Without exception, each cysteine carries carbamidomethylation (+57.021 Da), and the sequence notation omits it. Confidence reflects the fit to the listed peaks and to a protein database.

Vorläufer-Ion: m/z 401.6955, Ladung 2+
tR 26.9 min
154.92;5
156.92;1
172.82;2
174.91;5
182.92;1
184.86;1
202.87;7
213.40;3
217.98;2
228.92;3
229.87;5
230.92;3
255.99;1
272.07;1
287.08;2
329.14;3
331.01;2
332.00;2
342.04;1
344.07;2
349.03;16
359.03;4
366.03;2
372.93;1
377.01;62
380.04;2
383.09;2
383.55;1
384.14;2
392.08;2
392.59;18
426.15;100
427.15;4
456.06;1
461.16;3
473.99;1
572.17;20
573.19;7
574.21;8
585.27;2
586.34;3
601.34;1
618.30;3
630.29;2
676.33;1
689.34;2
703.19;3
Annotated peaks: [(174.91, "y1+ +R"), (329.14, "y3+ +GP"), (426.15, "y4+ +P"), (630.29, "y6+ +GF"), (344.07, "y7++ +G"), (172.82, "b2+ +DG"), (229.87, "b3+ +G"), (377.01, "b4+ +F"), (154.92, "b2-H2O+"), (359.03, "b4-H2O+"), (349.03, "a4+"), (392.59, "precursor-H2O++"), (427.15, "y4+ isotope")]
Candidate sequences:
1) DGGFPGPR	confident
Mods: none
Formula: C35H51N11O11
Theoretical neutral mass: 801.3770 Da
Precursor error: -0.6 ppm
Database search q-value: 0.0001
Measured neutral mass: 801.376 Da
Stretches of unproven order: G6-P7

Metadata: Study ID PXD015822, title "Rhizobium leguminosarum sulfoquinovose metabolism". This one is from Rhizobium cf. leguminosarum. The sample: material: whole cell lysate; treatment: sulfoquinovose. Proteolysis was carried out with trypsin. Which instrument and fragmentation? LTQ Orbitrap Elite and CID. Low-resolution MS/MS; allow 0.5 m/z on fragment masses.